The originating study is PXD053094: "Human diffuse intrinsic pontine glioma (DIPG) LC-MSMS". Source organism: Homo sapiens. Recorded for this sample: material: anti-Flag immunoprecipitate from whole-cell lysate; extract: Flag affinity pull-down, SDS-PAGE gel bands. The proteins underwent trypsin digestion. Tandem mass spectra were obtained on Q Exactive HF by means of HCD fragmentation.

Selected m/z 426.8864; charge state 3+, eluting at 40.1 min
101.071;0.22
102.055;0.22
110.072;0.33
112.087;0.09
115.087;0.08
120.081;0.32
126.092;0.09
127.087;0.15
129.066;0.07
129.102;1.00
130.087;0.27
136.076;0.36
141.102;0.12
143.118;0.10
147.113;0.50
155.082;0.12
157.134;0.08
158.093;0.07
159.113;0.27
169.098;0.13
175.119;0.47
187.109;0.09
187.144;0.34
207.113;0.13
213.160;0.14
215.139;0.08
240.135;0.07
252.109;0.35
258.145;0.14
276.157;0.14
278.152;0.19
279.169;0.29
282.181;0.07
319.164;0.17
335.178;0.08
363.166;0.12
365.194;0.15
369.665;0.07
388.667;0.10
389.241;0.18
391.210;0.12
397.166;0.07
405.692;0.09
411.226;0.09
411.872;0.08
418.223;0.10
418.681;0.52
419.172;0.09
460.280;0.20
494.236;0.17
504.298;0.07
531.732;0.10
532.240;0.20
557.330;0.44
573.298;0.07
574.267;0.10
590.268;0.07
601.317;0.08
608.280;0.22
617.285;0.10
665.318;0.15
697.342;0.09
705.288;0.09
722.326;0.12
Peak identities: 147.113 y1 +K, 276.157 y2 +E, 389.241 y3 +L, 460.280 y4 +A, 557.330 y5 +P, 279.169 y5 2+, 252.109 b2 +[Carbamidomethyl]-GH, 365.194 b3 +L, 494.236 b4 +E, 608.280 b5 +N, 722.326 b6 +N, 129.102 y1-H2O, 130.087 y1-NH3, 258.145 y2-H2O, 590.268 b5-H2O, 282.181 PAL internal, 411.226 PALE internal, 102.055 E immonium, 110.072 H immonium
Sequence: [Carbamidomethyl]-GHLENNPALEK
How sure: likely, 75%
Lower-ranked matches: something unlisted (long shot, 25%)
Measured neutral mass: 1277.637 Da